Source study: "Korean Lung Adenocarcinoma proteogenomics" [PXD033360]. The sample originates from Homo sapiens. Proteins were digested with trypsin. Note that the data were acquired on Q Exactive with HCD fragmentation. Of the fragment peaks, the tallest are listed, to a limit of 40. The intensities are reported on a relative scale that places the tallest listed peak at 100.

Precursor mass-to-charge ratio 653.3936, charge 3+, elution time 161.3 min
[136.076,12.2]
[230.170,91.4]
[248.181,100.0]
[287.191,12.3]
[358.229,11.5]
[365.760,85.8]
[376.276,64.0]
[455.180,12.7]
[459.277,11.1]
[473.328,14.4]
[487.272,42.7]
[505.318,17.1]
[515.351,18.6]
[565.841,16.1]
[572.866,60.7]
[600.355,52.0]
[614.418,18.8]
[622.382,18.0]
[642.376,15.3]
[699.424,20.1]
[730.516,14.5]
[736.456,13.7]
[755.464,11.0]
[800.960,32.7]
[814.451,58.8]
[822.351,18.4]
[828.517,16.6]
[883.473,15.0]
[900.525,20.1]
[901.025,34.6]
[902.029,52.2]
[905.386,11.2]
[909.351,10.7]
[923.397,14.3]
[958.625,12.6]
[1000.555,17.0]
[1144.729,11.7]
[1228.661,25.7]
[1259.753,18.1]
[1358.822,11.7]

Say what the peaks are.
230.170 = cleaved tag, 287.191 = b1+, 358.229 = b2+, 365.760 = y4++, 376.276 = y1+, 459.277 = a3+, 487.272 = b3+, 515.351 = y2-NH3+, 572.866 = y8++, 600.355 = b4+, 614.418 = y3-NH3+, 699.424 = b5+, 730.516 = y4+, 736.456 = y11++, 814.451 = b6+, 828.517 = y5-NH3+, 883.473 = b7-H2O+, 958.625 = y6+, 1000.555 = b8+, 1144.729 = y8+, 1228.661 = b10+, 1259.753 = y9+, 1358.822 = y10+

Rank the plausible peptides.
(+229.16)-GAELVDSVLDVVRK(+229.16)
Estimated confidence: confident, 99%

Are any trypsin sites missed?
The enzyme failed to cut after R13, giving a count of 1.

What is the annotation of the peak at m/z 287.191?
Peak at m/z 287.191, assigned b1+: the first residue (G), charge 1+.

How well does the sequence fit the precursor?
Calculated m/z: 653.3944; error: -1.2 ppm.